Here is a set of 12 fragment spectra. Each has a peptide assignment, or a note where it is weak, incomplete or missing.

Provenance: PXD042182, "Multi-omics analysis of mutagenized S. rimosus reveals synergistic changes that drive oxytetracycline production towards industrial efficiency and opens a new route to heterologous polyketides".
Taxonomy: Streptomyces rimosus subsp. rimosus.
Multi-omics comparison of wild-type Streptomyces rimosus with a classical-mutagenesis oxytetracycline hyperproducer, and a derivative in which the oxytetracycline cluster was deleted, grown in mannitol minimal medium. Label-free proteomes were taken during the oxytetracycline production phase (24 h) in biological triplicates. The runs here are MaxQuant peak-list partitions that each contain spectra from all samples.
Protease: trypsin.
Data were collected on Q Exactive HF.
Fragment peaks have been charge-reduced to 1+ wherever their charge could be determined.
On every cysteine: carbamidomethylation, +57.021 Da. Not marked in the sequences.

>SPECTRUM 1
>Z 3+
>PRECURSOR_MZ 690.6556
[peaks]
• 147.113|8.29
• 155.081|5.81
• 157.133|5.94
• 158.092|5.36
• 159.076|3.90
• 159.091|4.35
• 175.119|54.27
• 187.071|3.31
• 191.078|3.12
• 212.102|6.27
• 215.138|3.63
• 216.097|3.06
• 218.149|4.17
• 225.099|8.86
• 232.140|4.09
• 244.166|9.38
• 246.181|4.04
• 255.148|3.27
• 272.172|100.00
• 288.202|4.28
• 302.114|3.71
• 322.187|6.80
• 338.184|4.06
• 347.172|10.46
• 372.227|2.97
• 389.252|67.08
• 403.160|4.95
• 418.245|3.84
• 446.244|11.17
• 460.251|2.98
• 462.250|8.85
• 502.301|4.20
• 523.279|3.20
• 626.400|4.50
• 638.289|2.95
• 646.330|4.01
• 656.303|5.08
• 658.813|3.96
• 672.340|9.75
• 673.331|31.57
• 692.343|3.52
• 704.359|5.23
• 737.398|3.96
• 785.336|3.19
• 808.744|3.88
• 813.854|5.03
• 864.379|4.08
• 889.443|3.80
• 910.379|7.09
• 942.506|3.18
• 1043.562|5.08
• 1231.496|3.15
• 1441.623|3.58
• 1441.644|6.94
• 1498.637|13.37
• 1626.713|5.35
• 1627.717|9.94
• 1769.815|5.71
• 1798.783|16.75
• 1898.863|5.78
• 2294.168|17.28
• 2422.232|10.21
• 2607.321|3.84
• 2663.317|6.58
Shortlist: unidentified

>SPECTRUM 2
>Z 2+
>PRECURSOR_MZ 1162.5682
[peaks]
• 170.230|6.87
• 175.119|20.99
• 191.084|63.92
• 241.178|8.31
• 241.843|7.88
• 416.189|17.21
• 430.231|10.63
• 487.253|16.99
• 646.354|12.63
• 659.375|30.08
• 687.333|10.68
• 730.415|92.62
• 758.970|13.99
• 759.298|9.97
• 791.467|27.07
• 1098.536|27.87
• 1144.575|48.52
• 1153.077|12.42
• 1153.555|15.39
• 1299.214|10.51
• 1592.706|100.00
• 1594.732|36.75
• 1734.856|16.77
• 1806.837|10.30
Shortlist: unknown

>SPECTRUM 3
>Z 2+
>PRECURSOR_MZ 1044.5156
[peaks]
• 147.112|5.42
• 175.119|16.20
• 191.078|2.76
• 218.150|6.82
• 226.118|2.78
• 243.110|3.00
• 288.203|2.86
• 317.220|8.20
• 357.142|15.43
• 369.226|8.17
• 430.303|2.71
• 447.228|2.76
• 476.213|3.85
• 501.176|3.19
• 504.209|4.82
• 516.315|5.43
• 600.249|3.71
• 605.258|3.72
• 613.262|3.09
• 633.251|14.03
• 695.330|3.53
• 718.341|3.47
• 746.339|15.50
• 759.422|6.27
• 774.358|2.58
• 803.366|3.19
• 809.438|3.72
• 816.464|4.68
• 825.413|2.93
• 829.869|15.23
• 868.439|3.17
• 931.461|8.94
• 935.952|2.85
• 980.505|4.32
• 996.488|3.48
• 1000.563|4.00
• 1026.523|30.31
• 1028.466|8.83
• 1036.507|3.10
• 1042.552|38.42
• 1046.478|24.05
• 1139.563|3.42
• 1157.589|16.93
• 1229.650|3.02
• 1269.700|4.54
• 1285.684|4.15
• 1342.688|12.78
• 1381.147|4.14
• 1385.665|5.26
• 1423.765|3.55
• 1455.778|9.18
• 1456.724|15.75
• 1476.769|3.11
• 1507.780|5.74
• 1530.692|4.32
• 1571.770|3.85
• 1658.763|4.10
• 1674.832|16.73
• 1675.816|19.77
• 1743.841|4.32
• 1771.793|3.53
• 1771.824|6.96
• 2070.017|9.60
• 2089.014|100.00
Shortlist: {"PSGDFELGKDPESGNQIVAK": 0.90}
Peak identities:
1042.55	y10
1046.48	b10
1157.59	y11
746.34	b7
357.14	b4
829.87	b16(2+)
633.25	b6
1342.69	y13
1455.78	y14
931.46	b9
1028.47	b10-H2O
317.22	y3
1771.82	b17
218.15	y2
147.11	y1
504.21	b5
816.46	y8
1530.69	b15
1285.68	y12
476.21	a5
605.26	a6
718.34	a7
1139.56	y11-H2O
803.37	b8
613.26	int PESGNQ
243.11	int NQ
935.95	b18(2+)
447.23	int FELG
430.30	y4

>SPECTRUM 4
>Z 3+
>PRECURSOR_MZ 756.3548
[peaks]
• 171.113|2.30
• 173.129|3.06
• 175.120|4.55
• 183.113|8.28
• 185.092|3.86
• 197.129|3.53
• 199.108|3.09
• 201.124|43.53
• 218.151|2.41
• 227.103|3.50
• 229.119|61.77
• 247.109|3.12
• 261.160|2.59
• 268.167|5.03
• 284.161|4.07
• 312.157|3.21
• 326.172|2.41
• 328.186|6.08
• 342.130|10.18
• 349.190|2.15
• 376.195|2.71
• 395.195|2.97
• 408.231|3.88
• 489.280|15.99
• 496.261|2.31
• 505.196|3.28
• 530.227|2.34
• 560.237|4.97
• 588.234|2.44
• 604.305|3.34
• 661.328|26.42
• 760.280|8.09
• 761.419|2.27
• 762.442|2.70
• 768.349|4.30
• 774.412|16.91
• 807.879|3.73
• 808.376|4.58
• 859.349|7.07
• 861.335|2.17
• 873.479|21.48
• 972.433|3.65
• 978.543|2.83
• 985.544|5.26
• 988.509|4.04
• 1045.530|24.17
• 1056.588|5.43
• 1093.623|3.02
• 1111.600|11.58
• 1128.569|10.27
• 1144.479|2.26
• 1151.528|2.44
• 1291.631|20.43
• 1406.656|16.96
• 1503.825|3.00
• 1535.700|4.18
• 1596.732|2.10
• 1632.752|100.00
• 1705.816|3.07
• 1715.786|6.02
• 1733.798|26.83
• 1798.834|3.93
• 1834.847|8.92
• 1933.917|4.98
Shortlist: no peptide assigned

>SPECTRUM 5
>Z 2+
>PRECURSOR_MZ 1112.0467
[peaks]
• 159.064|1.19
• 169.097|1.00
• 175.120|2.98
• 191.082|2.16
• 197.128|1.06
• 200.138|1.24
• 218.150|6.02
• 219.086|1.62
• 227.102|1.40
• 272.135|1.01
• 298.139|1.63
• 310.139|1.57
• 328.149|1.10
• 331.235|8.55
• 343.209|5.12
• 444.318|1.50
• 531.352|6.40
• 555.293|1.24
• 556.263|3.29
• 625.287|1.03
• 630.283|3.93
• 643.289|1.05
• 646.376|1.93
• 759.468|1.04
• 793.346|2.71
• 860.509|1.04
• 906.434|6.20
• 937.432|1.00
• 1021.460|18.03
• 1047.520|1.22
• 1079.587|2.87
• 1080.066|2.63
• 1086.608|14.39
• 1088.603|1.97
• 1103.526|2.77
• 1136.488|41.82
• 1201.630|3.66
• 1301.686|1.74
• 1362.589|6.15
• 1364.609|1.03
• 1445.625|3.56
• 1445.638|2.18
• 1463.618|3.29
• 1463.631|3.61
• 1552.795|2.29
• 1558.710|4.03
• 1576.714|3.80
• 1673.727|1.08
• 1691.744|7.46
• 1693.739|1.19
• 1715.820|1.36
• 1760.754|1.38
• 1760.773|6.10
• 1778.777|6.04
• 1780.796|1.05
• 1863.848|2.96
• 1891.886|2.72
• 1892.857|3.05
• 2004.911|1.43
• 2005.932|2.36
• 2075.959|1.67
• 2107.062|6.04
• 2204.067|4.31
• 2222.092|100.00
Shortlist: no peptide assigned

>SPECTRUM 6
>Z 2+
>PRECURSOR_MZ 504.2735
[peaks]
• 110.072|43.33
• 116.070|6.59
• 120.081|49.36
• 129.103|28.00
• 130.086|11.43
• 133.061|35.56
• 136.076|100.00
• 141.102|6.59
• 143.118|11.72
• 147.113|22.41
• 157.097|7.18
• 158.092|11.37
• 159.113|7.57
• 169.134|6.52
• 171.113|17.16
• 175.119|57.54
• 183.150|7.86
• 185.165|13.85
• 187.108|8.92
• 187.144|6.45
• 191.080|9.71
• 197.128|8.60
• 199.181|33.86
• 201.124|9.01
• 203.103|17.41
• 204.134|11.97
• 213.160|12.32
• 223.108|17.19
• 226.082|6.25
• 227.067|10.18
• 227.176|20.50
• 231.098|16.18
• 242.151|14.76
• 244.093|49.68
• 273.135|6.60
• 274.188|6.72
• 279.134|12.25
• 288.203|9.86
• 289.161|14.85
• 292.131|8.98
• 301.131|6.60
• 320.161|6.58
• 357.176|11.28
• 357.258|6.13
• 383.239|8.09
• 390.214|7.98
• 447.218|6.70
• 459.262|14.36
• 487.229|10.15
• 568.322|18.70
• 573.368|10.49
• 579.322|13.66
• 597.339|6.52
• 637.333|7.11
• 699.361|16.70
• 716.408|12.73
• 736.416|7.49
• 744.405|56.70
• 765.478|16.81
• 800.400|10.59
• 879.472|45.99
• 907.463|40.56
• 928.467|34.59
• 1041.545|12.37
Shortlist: none found

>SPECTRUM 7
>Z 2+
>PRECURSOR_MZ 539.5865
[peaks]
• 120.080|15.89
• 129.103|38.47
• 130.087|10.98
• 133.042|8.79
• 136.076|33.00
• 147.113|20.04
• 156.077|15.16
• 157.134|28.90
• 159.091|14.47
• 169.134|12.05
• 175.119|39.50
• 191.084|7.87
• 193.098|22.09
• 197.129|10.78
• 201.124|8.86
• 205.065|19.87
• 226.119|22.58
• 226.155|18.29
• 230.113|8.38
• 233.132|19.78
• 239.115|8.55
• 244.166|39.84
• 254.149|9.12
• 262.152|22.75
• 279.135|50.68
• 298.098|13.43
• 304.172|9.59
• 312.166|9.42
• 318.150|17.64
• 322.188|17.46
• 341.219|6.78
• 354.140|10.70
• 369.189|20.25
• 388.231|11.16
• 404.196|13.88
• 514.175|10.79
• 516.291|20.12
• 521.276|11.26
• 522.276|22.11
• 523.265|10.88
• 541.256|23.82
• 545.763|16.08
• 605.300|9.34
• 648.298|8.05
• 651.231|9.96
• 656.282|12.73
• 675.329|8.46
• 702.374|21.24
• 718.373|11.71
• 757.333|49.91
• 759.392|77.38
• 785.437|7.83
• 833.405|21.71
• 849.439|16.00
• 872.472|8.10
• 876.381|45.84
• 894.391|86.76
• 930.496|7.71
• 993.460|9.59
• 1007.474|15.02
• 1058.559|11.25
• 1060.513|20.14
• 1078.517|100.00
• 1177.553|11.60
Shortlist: no reliable match

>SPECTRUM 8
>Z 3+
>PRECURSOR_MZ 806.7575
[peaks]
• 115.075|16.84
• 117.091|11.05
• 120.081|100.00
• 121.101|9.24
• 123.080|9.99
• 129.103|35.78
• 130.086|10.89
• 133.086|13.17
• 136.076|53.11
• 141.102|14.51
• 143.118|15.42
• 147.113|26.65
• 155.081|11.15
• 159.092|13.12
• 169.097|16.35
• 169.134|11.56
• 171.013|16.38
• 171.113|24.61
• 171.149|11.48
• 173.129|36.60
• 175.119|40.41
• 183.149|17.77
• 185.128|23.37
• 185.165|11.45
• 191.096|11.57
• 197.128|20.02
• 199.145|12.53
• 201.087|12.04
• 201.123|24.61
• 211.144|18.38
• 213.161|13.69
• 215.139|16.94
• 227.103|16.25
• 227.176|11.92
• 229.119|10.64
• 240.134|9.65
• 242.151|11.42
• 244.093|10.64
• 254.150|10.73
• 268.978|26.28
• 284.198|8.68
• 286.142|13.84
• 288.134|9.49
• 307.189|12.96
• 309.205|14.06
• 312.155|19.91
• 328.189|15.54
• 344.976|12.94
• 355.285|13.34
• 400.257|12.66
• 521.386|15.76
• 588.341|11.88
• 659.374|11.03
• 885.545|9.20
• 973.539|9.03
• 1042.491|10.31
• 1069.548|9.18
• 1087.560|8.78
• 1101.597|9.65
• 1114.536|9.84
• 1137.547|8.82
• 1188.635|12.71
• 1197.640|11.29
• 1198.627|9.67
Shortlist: not identified

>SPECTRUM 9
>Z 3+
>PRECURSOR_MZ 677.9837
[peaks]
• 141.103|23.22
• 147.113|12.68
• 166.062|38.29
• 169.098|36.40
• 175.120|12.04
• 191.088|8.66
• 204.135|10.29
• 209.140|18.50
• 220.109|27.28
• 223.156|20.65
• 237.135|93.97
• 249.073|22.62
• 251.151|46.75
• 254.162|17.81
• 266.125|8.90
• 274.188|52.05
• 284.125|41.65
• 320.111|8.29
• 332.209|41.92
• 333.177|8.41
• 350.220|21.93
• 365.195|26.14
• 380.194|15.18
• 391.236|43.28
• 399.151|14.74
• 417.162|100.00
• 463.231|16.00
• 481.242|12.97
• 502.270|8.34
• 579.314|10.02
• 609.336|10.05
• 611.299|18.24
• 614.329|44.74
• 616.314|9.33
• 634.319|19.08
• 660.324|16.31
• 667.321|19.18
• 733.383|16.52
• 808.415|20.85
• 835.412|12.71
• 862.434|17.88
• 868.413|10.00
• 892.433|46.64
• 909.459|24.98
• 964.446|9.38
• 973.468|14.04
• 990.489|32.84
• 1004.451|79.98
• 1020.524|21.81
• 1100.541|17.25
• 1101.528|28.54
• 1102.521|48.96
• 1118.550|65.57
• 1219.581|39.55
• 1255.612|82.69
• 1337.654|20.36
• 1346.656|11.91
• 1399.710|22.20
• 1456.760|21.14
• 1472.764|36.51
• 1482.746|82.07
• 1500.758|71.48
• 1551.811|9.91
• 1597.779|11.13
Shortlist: unidentified

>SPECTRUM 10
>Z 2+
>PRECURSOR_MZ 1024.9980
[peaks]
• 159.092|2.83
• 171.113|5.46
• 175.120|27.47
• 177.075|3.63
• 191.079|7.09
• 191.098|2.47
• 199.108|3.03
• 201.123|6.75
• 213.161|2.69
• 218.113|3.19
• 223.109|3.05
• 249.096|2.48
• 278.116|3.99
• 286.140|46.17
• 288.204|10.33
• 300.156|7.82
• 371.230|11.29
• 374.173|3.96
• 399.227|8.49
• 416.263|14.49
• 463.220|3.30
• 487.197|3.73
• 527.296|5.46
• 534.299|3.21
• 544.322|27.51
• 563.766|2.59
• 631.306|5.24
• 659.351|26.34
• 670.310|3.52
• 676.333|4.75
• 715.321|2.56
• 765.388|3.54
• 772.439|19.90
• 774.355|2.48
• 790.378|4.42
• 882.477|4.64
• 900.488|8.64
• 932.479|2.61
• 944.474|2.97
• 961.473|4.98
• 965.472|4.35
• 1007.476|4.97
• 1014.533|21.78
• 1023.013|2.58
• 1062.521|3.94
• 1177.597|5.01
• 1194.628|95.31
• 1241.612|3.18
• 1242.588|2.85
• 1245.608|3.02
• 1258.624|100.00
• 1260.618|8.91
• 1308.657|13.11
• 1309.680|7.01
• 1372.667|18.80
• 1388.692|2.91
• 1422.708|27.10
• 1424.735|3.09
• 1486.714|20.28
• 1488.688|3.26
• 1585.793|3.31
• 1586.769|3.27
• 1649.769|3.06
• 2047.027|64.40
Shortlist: no confident match

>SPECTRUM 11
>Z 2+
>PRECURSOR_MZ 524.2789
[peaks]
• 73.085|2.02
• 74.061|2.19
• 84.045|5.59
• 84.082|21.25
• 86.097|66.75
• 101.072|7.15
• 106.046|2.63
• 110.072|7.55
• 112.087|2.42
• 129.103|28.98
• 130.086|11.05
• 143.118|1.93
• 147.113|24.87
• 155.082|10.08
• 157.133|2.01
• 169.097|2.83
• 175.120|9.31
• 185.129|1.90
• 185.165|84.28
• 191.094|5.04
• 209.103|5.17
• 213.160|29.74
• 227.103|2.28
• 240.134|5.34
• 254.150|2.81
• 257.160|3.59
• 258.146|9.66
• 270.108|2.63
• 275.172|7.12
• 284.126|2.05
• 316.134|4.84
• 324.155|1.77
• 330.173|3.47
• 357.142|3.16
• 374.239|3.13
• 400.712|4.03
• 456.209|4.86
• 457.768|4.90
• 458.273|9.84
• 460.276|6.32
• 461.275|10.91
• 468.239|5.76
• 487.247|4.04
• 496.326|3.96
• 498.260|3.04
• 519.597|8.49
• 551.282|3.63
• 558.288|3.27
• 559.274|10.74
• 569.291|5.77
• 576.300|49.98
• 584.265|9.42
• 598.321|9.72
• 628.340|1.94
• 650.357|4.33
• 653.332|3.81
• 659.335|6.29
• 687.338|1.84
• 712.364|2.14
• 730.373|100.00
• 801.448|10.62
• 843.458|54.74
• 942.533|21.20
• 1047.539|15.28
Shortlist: no reliable match

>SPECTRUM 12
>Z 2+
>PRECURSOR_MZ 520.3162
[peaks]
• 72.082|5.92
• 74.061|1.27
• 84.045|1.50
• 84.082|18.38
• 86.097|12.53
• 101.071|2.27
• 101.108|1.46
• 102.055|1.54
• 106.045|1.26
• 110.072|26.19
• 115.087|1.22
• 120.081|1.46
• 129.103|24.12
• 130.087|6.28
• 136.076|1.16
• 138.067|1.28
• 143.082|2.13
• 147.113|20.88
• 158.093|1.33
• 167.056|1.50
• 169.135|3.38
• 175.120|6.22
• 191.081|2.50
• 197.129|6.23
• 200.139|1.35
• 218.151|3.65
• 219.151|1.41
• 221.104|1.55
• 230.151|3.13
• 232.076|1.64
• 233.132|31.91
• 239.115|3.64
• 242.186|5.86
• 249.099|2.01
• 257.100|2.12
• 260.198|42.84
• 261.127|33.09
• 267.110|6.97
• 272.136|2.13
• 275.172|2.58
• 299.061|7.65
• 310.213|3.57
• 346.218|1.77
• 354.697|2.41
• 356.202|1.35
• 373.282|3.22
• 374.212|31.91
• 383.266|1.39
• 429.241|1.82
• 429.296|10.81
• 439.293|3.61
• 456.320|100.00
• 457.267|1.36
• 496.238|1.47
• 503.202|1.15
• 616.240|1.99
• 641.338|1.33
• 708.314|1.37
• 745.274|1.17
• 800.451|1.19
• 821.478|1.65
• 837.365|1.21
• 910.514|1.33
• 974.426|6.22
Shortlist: none found